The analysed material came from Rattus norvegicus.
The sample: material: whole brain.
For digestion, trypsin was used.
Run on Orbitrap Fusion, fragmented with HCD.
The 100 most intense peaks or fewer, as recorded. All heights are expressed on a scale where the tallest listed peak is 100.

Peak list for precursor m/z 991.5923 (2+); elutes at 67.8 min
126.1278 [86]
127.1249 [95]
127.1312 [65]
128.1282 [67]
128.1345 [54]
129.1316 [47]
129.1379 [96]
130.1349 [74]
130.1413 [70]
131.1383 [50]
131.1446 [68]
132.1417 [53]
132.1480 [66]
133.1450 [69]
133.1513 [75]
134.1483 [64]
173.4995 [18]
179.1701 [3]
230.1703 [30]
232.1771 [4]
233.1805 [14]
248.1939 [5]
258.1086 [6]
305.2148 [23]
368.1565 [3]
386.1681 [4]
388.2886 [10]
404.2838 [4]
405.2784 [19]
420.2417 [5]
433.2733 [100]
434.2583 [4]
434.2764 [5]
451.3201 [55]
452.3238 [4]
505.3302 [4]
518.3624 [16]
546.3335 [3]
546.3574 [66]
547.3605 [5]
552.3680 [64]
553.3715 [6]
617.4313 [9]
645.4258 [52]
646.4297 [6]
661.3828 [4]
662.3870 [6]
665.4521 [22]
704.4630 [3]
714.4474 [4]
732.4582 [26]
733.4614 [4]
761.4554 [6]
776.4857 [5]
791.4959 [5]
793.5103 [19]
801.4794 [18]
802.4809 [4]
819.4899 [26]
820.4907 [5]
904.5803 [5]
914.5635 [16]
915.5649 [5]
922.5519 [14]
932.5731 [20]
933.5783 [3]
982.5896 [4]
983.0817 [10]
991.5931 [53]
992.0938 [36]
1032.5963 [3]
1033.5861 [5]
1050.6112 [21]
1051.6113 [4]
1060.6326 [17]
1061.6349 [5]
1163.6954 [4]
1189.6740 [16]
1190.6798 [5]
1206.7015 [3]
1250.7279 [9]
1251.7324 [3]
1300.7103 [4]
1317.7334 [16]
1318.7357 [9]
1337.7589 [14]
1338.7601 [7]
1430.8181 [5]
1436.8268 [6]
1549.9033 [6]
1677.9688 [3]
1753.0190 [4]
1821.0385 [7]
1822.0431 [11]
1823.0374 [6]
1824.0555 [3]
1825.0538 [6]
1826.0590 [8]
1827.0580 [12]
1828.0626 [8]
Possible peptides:
1. (tmtpro)-QIVSSIQEQITK(tmtpro) - 99%
Mods: a TMTpro tag on the N-terminus and a TMTpro tag on K12
Chemical formula: C75[13C]14H154N18[15N]4O27
Theoretical neutral mass: 1981.1705 Da
Mass error: -0.2 ppm
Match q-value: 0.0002
Protein match: Spectrin repeat containing nuclear envelope protein 1 (Syne1, A0ABK0LEP2)
Protein positions: 2468-2479
Organism: Rattus norvegicus
Order not shown by the fragments: none
Explained peaks:
  451.3201 y1
  552.3680 y2
  665.4521 y3
  793.5103 y4
  922.5519 y5
  1050.6112 y6
  1163.6954 y7
  1250.7279 y8
  1337.7589 y9
  1436.8268 y10
  1549.9033 y11
  433.2733 b1
  546.3574 b2
  645.4258 b3
  732.4582 b4
  819.4899 b5
  932.5731 b6
  1060.6326 b7
  1189.6740 b8
  1317.7334 b9
  1430.8181 b10
  776.4857 y4-NH3
  1032.5963 y6-H2O
  1033.5861 y6-NH3
  714.4474 b4-H2O
  801.4794 b5-H2O
  914.5635 b6-H2O
  1300.7103 b9-NH3
  405.2784 a1
  518.3624 a2
  617.4313 a3
  704.4630 a4
  791.4959 a5
  904.5803 a6
  982.5896 p-H2O 2+
  983.0817 p-NH3 2+
  991.5931 p 2+
  258.1086 internal-QE
  368.1565 internal-QEQ-H2O
  386.1681 internal-QEQ
  305.2148 intact tag
  126.1278 tag reporter
  127.1249 tag reporter
  127.1312 tag reporter
  128.1282 tag reporter
  128.1345 tag reporter
  129.1316 tag reporter
  129.1379 tag reporter
  130.1349 tag reporter
  130.1413 tag reporter
  131.1383 tag reporter
  131.1446 tag reporter
  132.1417 tag reporter
  132.1480 tag reporter
  133.1450 tag reporter
  133.1513 tag reporter
  134.1483 tag reporter
  434.2764 b1 iso1
  452.3238 y1 iso1
  547.3605 b2 iso1
  553.3715 y2 iso1
  646.4297 b3 iso1
  733.4614 b4 iso1
  802.4809 b5-H2O iso1
  820.4907 b5 iso1
  915.5649 b6-H2O iso1
  933.5783 b6 iso1
  992.0938 p 2+ iso1
  1051.6113 y6 iso1
  1061.6349 b7 iso1
  1190.6798 b8 iso1
  1251.7324 y8 iso1
  1318.7357 b9 iso1
  1338.7601 y9 iso1